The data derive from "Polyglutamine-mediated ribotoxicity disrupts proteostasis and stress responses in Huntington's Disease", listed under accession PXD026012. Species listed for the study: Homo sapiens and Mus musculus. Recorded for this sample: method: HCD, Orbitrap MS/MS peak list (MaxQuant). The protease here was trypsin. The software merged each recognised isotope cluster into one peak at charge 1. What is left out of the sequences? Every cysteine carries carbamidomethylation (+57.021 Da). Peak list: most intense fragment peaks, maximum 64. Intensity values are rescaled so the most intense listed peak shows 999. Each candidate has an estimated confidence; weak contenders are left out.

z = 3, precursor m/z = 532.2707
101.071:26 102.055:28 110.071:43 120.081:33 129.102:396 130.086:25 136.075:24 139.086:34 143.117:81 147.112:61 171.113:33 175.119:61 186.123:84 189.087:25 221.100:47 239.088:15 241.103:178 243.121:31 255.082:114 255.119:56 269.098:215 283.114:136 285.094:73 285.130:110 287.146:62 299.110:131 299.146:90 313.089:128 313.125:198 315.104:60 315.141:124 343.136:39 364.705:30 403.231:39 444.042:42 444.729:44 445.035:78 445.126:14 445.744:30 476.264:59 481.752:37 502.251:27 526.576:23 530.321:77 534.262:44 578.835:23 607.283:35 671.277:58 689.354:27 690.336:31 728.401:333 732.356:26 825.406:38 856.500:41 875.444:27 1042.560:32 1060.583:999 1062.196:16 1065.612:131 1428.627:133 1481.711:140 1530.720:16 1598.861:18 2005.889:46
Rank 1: ISKTLNM[Oxidation]TTSPEEK [90%]
PTMs: oxidation on M7; Elemental formula: C66H115N17O26S; Theoretical neutral mass: 1593.7920 Da; Mass error: -1.1 ppm; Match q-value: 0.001; Stretches of unproven order: S2-T8, T9-S10, P11-E13
Matched peaks: 147.11 y1, 502.25 y4, 690.34 y6, 1481.71 y13, 129.10 y1-18, 130.09 y1-17, 243.12 y4-17^2+, 732.36 y13-18^2+, 444.73 b8-17^2+, 102.06 E immonium